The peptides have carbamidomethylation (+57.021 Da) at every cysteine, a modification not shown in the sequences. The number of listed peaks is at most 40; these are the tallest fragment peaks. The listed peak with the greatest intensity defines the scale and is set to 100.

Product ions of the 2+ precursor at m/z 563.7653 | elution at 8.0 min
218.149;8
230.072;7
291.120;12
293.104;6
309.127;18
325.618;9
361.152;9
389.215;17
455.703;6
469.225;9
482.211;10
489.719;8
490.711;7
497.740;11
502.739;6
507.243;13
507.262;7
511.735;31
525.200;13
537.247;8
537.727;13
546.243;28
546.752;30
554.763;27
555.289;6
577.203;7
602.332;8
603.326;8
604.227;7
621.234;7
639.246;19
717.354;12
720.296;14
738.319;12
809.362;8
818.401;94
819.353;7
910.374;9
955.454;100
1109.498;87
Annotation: 218.15 (y2+); 291.12 (b3-H2O+); 309.13 (b3+); 361.15 (b7-NH3++); 389.22 (y4+); 469.23 (y9-H2O++); 490.71 (b10++); 497.74 (y10-H2O++); 525.20 (b5+); 554.76 (parent-H2O++); 602.33 (y6+); 621.23 (b6-H2O+); 639.25 (b6+); 717.35 (y7+); 720.30 (b7-H2O+); 738.32 (b7+); 818.40 (y8+); 955.45 (y9+)
Candidate: NGHTDNVGNAK, probability 0.99
Calculated monoisotopic mass: 1125.5163 Da; Cleavages seen: 8 of 10; Neutral mass: 1125.516 Da; Order not fixed by the main ion series: N1-G2, G8-N9

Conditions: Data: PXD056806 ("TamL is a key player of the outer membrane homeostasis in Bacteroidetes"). Sample organism: Flavobacterium johnsoniae. The protein sample was treated with trypsin for digestion. The mass spectrometer used for acquisition was timsTOF Pro.